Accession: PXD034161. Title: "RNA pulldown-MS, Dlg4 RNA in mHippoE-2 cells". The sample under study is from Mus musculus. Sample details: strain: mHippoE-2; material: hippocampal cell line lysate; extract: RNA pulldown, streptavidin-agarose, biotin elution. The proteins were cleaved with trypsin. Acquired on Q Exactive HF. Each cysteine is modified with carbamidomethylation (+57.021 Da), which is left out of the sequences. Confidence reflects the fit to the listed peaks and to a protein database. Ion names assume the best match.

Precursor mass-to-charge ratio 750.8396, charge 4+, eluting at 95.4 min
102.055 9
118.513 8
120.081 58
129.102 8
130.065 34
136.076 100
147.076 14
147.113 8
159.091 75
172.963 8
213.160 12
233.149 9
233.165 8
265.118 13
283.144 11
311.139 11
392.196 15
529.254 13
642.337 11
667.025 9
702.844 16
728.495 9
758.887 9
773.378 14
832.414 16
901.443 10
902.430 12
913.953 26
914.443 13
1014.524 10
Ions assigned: y(1) at 147.113, y(3) at 392.196, y(4) at 529.254, y(5) at 642.337, y(6) at 773.378, y(7) at 901.443, y(8) at 1014.524, y(13) 2+ at 758.887, y(14) 2+ at 832.414, y(15) 2+ at 913.953, y(1)-H2O at 129.102, a(2) at 265.118, internal YF-CO at 283.144, internal YF at 311.139, immonium E at 102.055, immonium F at 120.081, immonium Y at 136.076, immonium W at 159.091
Top candidate: YEKDYCWEYFLSSNTLQMLHNMK
Confidence in the match: good, 90%
PTMs: only the fixed ones
Formula: C135H194N32O40S3
Calculated monoisotopic mass: 2999.3292 Da
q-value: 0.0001
Taxon: Mus musculus
Precursor neutral mass: 2999.329 Da
Residues whose order the peaks leave open: Y1-E8, L11-T15, N21-M22